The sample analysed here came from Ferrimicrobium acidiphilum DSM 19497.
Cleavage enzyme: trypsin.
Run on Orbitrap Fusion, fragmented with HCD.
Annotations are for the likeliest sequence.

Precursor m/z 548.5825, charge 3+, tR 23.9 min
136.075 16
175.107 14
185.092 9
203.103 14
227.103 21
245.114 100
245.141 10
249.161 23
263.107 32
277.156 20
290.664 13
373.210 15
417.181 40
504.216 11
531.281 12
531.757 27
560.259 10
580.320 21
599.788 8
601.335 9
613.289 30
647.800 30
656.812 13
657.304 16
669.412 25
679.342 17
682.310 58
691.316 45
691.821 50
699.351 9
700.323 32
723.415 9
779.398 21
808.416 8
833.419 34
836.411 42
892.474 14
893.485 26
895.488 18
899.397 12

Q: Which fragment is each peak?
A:
- y2 +PE, 245.11
- b2 +LY, 277.16
- b6, 699.35
- b7 +H, 836.41
- b9(2+) +PE, 531.76
- b10(2+) +Y, 613.29
- b11(2+) +S, 656.81
- b12(2+) +S, 700.32
- y2-H2O, 227.10
- b11-H2O(2+), 647.80
- b12-H2O(2+), 691.32
- a2, 249.16
- a7, 808.42
- internal SP, 185.09
- imm Y, 136.08
- b12-H2O(2+)+i, 691.82

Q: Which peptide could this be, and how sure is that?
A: LYVDHAHPEYSSPE [0.99]

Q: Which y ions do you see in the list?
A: y2.